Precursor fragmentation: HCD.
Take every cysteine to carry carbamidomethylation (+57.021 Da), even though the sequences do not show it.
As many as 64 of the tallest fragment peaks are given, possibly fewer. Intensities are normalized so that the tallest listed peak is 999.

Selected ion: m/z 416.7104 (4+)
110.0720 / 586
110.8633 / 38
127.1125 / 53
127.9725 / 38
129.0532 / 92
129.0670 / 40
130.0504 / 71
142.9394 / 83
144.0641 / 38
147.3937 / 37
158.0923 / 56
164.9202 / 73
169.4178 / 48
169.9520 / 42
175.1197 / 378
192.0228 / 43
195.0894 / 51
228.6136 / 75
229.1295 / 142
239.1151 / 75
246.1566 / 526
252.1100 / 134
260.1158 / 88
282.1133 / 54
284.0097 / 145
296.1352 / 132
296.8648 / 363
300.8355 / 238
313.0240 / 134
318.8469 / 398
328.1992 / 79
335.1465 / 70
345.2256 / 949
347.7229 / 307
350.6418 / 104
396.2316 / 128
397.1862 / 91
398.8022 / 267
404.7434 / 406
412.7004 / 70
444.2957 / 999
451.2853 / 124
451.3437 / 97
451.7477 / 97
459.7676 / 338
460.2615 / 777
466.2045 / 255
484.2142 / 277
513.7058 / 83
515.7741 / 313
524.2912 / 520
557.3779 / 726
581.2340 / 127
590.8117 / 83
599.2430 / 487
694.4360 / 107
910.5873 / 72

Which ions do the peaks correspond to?
y1 +R (175.1197), y2 +A (246.1566), y3 +V (345.2256), y4 +V (444.2957), y5 +L (557.3779), y6 +H (694.4360), y6++ (347.7229), y7++ +N (404.7434), y10++ +DEQ (590.8117), b3 +GTH (296.1352), b4 +T (397.1862), b5 +S (484.2142), b6 +D (599.2430), y1-NH3 (158.0923), y2-NH3 (229.1295), y3-NH3 (328.1992), y7-NH3++ (396.2316), y8-NH3++ (460.2615), y9-H2O++ (524.2912), b5-H2O (466.2045), b6-H2O (581.2340), int. TH (239.1151), int. NH (252.1100), imm(H) (110.0720)

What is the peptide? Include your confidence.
{"GTHTSDEQNHLVVAR": 0.99}

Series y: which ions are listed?
y1, y2, y3, y4, y5, y6, y7 and y10.

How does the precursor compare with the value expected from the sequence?
The expected m/z is 416.7091, making the error +3.1 ppm.

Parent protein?
Histone-binding protein RBBP7 (RBBP7, Q16576), residues 68 to 82.